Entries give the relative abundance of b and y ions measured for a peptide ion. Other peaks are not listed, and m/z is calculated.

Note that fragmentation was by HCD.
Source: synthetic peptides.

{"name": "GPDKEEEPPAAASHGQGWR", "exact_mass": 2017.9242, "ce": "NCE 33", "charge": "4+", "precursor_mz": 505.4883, "Mz": [155.081,175.119,270.108,328.648,370.683,379.856,393.169,398.203,412.207,414.199,418.220,441.696,449.718,485.236,520.755,527.246,546.278,569.281,603.300,617.807,656.289,740.359,785.331,827.391,882.384,898.428,969.465,1040.502,1137.555], "rel_int": [60,60,80,20,140,220,40,100,490,120,70,80,120,310,380,80,50,1000,380,300,130,190,390,230,20,170,140,80,30], "ann": ["b_2+","y_1+","b_3+","b_6++","y_6++","y_11+++","b_7++","b_4+","y_12+++","y_7++","y_3+","b_8++","y_8++","y_9++","y_10++","b_5+","y_4+","y_11++","y_5+","y_12++","b_6+","y_6+","b_7+","y_7+","b_8+","y_8+","y_9+","y_10+","y_11+"]}

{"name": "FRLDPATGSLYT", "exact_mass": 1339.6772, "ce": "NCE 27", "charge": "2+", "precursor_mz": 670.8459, "Mz": [120.066,283.129,401.216,473.243,529.785,532.288,611.317,700.378,801.425,809.404,858.447,945.479,1058.563,1221.626], "rel_int": [290,570,70,180,60,290,70,160,100,50,100,360,1000,130], "ann": ["y_1+","y_2+","b_7++","b_9++","b_10++","b_4+","b_11++","b_6+","b_7+","y_8+","b_8+","b_9+","b_10+","b_11+"]}

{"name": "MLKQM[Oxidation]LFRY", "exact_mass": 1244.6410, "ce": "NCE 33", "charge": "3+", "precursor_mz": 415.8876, "Mz": [182.081,245.132,324.664,338.182,485.251,501.266,557.807,598.335,648.321,745.370,873.429,1001.524], "rel_int": [145,43,29,232,1000,826,290,768,43,435,841,43], "ann": ["y_1+","b_2+","b_5++","y_2+","y_3+","y_7++","y_8++","y_4+","b_5+","y_5+","y_6+","y_7+"]}

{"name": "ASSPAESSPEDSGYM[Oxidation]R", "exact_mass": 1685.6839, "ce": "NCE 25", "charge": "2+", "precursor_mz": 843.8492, "Mz": [175.119,414.198,485.218,542.239,543.241,629.271,630.273,717.305,721.299,744.298,764.815,808.331,970.393,1057.426,1058.427,1144.458,1145.459,1273.500,1344.537,1441.590], "rel_int": [30,40,10,30,80,70,60,70,1000,40,350,20,470,230,70,290,110,120,40,60], "ann": ["y_1+","b_5+","y_3+","y_4+","b_6+","y_5+","b_7+","b_8+","y_13++","y_6+","y_14++","y_15++","y_8+","y_9+","b_11+","y_10+","b_12+","y_11+","y_12+","y_13+"]}

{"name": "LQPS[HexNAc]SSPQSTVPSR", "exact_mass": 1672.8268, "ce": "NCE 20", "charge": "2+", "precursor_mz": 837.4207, "Mz": [242.150,359.204,716.849,871.463,958.495,1432.691], "rel_int": [360,140,1000,50,20,190], "ann": ["b_2+","y_3+","y_12++","y_8+","y_9+","y_12+"]}

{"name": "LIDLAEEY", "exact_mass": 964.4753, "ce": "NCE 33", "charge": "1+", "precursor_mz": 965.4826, "Mz": [182.081,227.175,311.124,342.202,455.286,526.324,655.366,784.409], "rel_int": [100,170,50,1000,90,60,30,20], "ann": ["y_1+","b_2+","y_2+","b_3+","b_4+","b_5+","b_6+","b_7+"]}

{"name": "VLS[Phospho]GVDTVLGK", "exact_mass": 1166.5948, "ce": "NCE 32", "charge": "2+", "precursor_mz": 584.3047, "Mz": [147.113,204.134,213.160,317.218,380.158,416.287,437.180,517.334,632.361,731.430,788.451,955.450,1068.534], "rel_int": [350,690,590,690,180,210,50,310,810,210,490,1000,60], "ann": ["y_1+","y_2+","b_2+","y_3+","b_3+","y_4+","b_4+","y_5+","y_6+","y_7+","y_8+","y_9+","y_10+"]}

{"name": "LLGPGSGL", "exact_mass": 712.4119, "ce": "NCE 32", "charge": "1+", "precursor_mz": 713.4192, "Mz": [132.102,189.123,227.175,276.155,284.197,333.177,430.230,438.271,487.251,525.303,582.325,600.335], "rel_int": [20,30,30,100,40,40,870,30,1000,30,40,90], "ann": ["y_1+","y_2+","b_2+","y_3+","b_3+","y_4+","y_5+","b_5+","y_6+","b_6+","b_7+","y_7+"]}

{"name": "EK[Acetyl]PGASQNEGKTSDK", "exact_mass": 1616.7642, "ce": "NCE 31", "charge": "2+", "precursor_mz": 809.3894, "Mz": [147.113,262.140,300.155,349.172,450.219,582.778,611.289,635.336,659.815,744.868,764.378,878.421,1006.480,1093.512,1164.549,1221.571,1318.623], "rel_int": [20,20,210,20,40,30,30,50,1000,40,30,50,30,100,40,50,540], "ann": ["y_1+","y_2+","b_2+","y_3+","y_4+","y_11++","y_12++","y_6+","y_13++","y_14++","y_7+","y_8+","y_9+","y_10+","y_11+","y_12+","y_13+"]}